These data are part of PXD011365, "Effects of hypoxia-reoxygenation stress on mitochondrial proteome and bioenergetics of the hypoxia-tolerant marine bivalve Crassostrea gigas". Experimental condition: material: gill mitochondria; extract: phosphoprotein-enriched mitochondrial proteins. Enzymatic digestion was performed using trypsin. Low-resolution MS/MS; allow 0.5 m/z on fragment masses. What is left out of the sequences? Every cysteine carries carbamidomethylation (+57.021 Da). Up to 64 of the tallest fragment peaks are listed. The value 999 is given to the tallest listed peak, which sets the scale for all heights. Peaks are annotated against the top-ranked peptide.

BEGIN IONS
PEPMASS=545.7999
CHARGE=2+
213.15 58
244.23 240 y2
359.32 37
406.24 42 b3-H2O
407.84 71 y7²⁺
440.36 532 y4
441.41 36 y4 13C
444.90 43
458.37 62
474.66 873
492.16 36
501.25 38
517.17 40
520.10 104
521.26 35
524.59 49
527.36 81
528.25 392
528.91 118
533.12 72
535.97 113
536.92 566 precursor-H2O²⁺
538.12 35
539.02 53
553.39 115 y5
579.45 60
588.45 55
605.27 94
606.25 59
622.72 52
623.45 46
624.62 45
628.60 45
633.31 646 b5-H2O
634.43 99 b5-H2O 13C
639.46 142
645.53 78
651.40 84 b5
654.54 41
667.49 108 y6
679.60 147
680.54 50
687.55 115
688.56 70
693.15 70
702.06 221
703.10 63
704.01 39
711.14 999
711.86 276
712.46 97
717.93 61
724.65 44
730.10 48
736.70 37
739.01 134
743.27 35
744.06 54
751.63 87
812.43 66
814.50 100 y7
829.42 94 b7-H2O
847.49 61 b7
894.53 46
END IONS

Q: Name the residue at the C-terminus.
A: That is lysine (K).

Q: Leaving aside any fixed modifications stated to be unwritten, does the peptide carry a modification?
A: None to report.

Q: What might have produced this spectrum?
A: EFFNIPVPK (confidence 0.99)

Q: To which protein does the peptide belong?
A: NAD(P)H oxidase (H2O2-forming) (A0A8W8I9Z0), residues 127 to 135; the same sequence is also encoded elsewhere (other genes: 1).

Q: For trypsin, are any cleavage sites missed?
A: None.